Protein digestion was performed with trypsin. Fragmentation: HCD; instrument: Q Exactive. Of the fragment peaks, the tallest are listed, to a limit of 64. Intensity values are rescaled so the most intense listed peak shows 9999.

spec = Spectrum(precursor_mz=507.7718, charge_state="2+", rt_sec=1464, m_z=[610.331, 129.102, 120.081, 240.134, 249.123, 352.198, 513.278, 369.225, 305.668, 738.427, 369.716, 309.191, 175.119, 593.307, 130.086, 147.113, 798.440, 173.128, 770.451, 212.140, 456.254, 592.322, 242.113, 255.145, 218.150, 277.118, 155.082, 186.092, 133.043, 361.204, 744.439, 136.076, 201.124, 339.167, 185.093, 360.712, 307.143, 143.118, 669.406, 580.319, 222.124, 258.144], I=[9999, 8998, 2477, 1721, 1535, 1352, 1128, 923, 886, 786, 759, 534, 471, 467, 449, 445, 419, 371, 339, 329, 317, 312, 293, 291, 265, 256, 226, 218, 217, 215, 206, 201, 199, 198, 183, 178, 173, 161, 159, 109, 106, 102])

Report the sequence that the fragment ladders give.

The precursor sits at m/z 507.7718 with charge 2+, so the neutral mass is 1013.529 Da.

y ions: C-terminus first, starting mass water plus a proton (19.018):
y1 175.119: +156.101 = R
y3 369.225: +194.106 = a gap consistent with P + P
y4 456.254: +87.029 = S
y5 513.278: +57.024 = G
y6 610.331: +97.053 = P
y7 738.427: +128.096 = K
Intact peptide (MH+) less the final y ion: 276.11 = possibly E + F

Reading, N- to C-terminus: [276.11 Da]KPGS[194.106 Da]R (unresolved stretches are given as masses).

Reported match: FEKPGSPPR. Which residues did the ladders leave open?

- FE: calculated 276.111, observed 276.11
- PP: calculated 194.106, observed 194.106
Peptide mass: 1013.529 Da (calculated).

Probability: 0.99
Annotation: y6 at 610.331, Imm-F at 120.081, int. EK-H2O at 240.134, a2 at 249.123, y3-NH3 at 352.198, y5 at 513.278, y3 at 369.225, y6^2 at 305.668, y7 at 738.427, y7^2 at 369.716, y1 at 175.119, y6-NH3 at 593.307, y4 at 456.254, y6-H2O at 592.322, int. PGS at 242.113, y2-NH3 at 255.145, b2 at 277.118, int. PG at 155.082, y7-NH3^2 at 361.204, int. PGSP at 339.167, int. SP at 185.093, y7-H2O^2 at 360.712, int. EK at 258.144